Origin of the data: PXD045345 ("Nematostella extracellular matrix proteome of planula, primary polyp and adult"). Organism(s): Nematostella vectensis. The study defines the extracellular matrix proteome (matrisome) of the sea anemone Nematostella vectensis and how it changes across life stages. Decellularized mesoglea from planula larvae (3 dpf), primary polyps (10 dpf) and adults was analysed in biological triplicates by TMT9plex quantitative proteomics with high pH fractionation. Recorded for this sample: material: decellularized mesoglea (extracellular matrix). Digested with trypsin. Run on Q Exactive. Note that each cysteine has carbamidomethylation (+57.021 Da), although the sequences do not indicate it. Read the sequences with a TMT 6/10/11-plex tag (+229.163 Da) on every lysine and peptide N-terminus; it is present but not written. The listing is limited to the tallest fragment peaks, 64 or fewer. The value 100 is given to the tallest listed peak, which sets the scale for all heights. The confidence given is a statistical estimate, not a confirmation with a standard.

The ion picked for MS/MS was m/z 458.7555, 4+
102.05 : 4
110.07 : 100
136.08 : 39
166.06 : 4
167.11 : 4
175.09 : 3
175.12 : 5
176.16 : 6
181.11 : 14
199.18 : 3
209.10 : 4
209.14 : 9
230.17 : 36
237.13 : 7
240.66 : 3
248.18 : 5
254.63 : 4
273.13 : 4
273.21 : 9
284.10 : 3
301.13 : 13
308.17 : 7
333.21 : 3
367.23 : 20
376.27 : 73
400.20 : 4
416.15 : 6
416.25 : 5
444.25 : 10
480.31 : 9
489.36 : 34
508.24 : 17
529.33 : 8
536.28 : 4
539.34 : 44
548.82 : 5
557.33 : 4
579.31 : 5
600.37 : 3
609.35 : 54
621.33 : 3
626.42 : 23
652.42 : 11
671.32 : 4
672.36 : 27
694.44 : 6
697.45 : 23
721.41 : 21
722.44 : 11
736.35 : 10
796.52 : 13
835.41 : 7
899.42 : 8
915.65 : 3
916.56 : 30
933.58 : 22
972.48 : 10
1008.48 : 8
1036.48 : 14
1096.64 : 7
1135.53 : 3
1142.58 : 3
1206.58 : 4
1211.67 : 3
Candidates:
1. MM[Oxidation]LDYHVAHLK (65%)
2. M[Oxidation]MLDYHVAHLK (30%)
The fragments leave the site open.
Source protein: Agenet-like domain-containing protein (NEMVEDRAFT_v1g202420, A7RUN8)
Species: Nematostella vectensis
Neutral mass: 1830.993 Da
Peak labels (first sequence): Imm-H at 110.07, y1 at 376.27, Imm-Y at 136.08, whole tag at 230.17, y2 at 489.36, y6-17 at 916.56, b4-64 at 672.36, y4 at 697.45, y3 at 626.42, y6 at 933.58, b2 at 508.24, b6 at 1036.48, AH-28 internal at 181.11, YH internal at 301.13, y5 at 796.52, b6-64 at 972.48, b4 at 736.35, b2-64 at 444.25, HV-28 internal at 209.14, a6 at 1008.48, b5 at 899.42, y7 at 1096.64, HV internal at 237.13, HVA internal at 308.17, DYH internal at 416.15, y7(2+) at 548.82, AH internal at 209.10, b3-64 at 557.33, b8 at 1206.58, YH-28 internal at 273.13, YHV internal at 400.20, b7 at 1135.53, b8-64 at 1142.58, y8 at 1211.67, b3 at 621.33, a1 at 333.21